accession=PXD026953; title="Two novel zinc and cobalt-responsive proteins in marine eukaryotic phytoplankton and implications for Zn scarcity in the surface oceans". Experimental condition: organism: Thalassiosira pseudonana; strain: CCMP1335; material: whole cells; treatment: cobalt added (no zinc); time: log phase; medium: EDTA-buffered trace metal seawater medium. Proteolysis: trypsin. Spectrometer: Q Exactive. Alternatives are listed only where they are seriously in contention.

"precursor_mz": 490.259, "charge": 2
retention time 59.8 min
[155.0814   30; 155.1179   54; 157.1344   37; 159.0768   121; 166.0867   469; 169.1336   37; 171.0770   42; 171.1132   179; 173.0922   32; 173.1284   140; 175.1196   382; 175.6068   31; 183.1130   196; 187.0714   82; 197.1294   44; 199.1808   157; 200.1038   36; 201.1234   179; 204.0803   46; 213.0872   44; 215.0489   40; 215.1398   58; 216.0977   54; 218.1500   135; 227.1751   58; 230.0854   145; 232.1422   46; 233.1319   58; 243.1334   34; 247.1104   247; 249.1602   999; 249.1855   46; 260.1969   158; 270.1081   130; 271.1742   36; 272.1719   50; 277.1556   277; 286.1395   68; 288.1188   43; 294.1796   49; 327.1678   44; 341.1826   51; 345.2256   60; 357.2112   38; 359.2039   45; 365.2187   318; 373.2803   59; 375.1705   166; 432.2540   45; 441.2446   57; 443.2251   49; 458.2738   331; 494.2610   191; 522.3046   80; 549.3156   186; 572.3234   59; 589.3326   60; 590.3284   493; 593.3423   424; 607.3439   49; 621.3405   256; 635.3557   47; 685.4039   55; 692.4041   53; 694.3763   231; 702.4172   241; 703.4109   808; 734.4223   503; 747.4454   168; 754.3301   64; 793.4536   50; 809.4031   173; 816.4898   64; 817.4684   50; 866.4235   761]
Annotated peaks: 171.1132 b2 | 201.1234 y2-NH3 | 218.1500 y2 | 286.1395 b3 | 365.2187 y3 | 494.2610 y4 | 589.3326 y5-H2O | 607.3439 y5 | 694.3763 y6 | 809.4031 y7 | 866.4235 y8
Call: LGDSIEFAK, high
PTMs: none | Matched intensity: 21% | Bond coverage: 7 of 8 | Source protein: diaminopimelate epimerase (THAPSDRAFT_36614, B8LBN1) | Precursor neutral mass: 978.503 Da